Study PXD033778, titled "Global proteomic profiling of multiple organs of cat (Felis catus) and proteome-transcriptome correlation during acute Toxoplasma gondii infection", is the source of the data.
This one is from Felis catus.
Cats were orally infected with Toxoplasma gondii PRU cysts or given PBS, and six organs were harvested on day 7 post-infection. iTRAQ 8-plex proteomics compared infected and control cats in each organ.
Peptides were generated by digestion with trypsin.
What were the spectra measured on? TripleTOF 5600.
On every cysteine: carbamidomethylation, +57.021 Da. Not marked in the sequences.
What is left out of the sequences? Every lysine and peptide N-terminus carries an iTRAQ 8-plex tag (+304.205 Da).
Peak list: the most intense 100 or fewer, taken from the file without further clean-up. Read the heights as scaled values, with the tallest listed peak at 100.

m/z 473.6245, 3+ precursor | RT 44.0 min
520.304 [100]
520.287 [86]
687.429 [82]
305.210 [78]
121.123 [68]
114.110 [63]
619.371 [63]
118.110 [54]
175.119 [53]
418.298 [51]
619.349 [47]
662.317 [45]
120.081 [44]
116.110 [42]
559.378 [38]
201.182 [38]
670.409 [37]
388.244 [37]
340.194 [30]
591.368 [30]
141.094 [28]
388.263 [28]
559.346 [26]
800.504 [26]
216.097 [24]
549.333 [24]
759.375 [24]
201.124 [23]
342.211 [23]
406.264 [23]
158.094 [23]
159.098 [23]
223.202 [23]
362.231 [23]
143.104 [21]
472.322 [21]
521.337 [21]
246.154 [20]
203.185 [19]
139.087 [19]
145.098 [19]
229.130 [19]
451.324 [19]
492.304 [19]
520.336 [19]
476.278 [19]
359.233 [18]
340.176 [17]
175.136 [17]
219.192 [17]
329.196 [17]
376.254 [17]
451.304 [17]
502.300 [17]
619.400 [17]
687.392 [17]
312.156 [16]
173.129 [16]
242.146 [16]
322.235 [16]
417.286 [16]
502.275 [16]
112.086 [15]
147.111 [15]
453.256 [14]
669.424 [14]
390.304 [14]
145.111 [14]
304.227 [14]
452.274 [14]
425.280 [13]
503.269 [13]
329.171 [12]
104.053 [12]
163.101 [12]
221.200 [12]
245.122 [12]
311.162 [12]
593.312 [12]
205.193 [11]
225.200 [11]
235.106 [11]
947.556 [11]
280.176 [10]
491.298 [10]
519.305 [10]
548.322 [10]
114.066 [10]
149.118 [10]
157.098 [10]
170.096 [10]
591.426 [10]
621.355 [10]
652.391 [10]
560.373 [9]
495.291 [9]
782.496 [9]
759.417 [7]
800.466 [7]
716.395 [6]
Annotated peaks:
imm R-NH3: 112.086
reporter ion: 114.110
reporter ion: 116.110
reporter ion: 118.110
reporter ion: 121.123
y_1-NH3: 158.094
y_1: 175.119
y_2-NH3: 229.130
y_2: 246.154
y_3-NH3: 342.211
y_3: 359.233
b_1: 406.264
a_2: 492.304
b_2-H2O: 502.300
b_2-NH3: 503.269
b_2: 520.304
y_5: 559.346
a_3: 591.368
b_3: 619.371
y_7-H2O: 782.496
y_7: 800.504
b_6: 947.556
Matches:
  TNVIQSLLAR | 0.99
PTMs: only the fixed ones
Calculated mass: 1417.8560 Da
Mass error: -3.0 ppm
From protein: Phosphatidylinositol-3-phosphatase SAC1 (SACM1L, A0ABI8ALI2)
Taxon: Felis catus